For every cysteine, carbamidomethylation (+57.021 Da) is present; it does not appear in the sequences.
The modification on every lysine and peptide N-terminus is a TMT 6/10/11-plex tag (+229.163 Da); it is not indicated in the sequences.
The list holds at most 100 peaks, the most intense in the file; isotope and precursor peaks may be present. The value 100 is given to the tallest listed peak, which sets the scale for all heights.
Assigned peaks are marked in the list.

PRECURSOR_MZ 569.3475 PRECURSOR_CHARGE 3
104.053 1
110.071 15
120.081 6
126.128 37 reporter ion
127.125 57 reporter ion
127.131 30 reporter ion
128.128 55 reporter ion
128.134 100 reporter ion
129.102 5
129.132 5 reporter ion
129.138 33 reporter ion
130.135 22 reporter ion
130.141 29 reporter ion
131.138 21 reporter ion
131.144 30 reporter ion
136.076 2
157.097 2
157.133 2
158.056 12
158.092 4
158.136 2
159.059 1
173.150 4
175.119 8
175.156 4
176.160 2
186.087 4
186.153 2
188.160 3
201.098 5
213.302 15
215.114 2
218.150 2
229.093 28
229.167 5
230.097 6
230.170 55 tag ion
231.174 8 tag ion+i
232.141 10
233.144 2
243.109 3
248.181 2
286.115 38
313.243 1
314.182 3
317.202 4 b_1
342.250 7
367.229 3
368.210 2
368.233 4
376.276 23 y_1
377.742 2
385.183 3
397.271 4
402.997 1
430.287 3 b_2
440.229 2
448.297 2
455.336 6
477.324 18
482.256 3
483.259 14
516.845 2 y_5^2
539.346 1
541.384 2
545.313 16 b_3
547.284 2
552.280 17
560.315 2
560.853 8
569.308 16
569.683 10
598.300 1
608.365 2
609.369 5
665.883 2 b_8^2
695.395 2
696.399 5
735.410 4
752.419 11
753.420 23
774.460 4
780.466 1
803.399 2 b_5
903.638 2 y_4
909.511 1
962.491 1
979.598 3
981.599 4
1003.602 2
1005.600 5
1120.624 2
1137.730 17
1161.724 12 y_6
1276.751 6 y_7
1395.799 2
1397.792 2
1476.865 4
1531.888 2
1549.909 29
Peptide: SLN[Deamidated]EEAVKK
Est. probability: 85%
Modifications: deamidation on N3; Chemical formula: C67[13C]12H135N14[15N]3O23; Calculated mass: 1705.0230 Da; Mass error: -1.4 ppm; Bonds covered: 6 of 8; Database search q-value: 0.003; From protein: Alpha-2-macroglobulin (A2M, P01023); Protein positions: 1169-1177; Stretches of unproven order: A6-K8

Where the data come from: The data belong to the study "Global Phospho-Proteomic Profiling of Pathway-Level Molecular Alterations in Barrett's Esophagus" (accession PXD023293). The sample was taken from Homo sapiens. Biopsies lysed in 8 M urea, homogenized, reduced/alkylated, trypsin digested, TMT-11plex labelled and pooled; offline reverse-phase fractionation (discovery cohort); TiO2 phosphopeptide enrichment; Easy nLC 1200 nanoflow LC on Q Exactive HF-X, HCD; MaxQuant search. Sample conditions: material: esophageal biopsy; multiplexed: Barrett's esophagus, paired adjacent normal and non-Barrett's control biopsies. Peptides were produced with trypsin as the protease. Instrument of acquisition: Q Exactive HF-X. Processing: isotope clusters collapsed and converted to charge 1; other peaks left as measured.